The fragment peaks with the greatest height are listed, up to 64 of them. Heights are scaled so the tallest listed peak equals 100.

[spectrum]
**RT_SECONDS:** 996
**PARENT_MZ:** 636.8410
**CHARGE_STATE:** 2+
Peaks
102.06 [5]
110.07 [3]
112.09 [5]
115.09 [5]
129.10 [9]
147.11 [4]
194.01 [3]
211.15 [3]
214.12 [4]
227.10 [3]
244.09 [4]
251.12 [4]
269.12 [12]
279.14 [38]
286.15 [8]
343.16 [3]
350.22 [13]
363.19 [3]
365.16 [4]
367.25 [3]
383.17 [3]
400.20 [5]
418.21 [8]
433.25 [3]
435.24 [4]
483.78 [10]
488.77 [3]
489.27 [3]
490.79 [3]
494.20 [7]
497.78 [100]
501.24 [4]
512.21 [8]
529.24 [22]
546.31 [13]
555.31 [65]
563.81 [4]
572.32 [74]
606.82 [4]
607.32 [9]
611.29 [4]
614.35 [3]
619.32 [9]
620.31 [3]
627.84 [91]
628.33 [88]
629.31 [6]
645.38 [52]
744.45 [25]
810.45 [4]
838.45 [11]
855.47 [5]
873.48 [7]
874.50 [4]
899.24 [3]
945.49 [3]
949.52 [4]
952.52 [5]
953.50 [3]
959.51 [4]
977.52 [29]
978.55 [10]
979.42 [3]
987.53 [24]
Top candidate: ERNEVPLRPY
Certainty: 99%
Also possible: none
PTMs: none; Formula: C56H89N17O17; Monoisotopic mass: 1271.6622 Da; Error: +4.1 ppm; Protein match: Indolepyruvate oxidoreductase subunit IorA (SAMN02745219_02830, A0A1M6KAT7); Neutral mass: 1271.667 Da
Assigned peaks: {"279.14": "y2", "435.24": "y3", "645.38": "y5", "744.45": "y6", "873.48": "y7", "987.53": "y8", "572.32": "y9^2+", "286.15": "b2", "400.20": "b3", "529.24": "b4", "363.19": "b6^2+", "838.45": "b7", "497.78": "b8^2+", "546.31": "b9^2+", "418.21": "y3-17", "855.47": "y7-18", "563.81": "y9-17^2+", "269.12": "b2-17", "383.17": "b3-17", "512.21": "b4-17", "611.29": "b5-17", "977.52": "b8-17", "488.77": "b8-18^2+", "489.27": "b8-17^2+", "102.06": "a1", "501.24": "a4", "810.45": "a7", "627.84": "p-18^2+", "628.33": "p-17^2+", "211.15": "internal PL", "244.09": "internal NE", "343.16": "internal NEV", "367.25": "internal PLR", "112.09": "Imm-R-17"}

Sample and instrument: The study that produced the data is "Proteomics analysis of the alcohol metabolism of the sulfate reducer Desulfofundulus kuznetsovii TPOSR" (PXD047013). In terms of species, the sample is from Desulfofundulus sp. TPOSR. Sample details: strain: TPOSR (DSM 110707); genome: GCF_011393055.1; material: cells; time: mid-exponential phase. The digesting enzyme was trypsin. Mass spectrometer: Orbitrap Exploris 480. Fragmentation method: HCD.